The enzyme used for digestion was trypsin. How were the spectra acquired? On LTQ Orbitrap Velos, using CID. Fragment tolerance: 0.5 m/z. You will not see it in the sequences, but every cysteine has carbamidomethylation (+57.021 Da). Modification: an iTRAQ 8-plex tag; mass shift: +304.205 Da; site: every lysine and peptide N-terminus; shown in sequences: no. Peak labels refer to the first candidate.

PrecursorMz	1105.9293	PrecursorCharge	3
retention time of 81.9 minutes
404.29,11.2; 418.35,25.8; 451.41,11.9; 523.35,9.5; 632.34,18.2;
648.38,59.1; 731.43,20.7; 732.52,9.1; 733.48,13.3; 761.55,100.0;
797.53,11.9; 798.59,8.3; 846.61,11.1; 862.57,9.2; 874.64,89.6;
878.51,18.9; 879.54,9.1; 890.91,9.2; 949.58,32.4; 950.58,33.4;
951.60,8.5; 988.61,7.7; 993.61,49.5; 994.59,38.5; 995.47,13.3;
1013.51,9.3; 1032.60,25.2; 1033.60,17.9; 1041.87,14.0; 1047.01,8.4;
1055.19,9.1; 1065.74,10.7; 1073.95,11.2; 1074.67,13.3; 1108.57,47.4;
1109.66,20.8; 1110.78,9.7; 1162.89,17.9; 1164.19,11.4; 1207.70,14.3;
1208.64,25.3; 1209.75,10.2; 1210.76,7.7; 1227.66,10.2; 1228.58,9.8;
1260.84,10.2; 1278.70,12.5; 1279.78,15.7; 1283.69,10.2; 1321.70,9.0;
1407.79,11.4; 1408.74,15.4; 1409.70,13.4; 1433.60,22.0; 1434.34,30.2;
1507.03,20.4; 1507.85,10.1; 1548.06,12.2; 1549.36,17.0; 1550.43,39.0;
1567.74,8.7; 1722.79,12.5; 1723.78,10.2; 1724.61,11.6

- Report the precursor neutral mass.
  The neutral mass is 3314.766 Da, from (m/z − 1.00728) × 3.

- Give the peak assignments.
  - b1, 404.29
- y1, 451.41
- b3, 632.34
- b4, 731.43
- b4 isotope, 732.52
- y4, 797.53
- b5, 878.51
- b6, 949.58
- y6, 993.61
- y6 isotope, 994.59
- b18++, 1055.19
- y7, 1108.57
- y7 isotope, 1109.66
- y8, 1207.70
- y9, 1278.70
- b9, 1321.70
- y10, 1407.79
- b10, 1408.74
- b10 isotope, 1409.70
- b14, 1722.79
- b14 isotope, 1723.78

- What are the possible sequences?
  VIDVFAM[Oxidation]PQSGTGVSVEAVDPVFQAK
Probability correct: 99%

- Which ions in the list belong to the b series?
  b1, b3, b4, b5, b6, b9, b10, b14 and b18.

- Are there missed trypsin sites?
  No.

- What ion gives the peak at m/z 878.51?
  The peak at m/z 878.51 comes from b5, that is, the first 5 residues (VIDVF), charge 1+.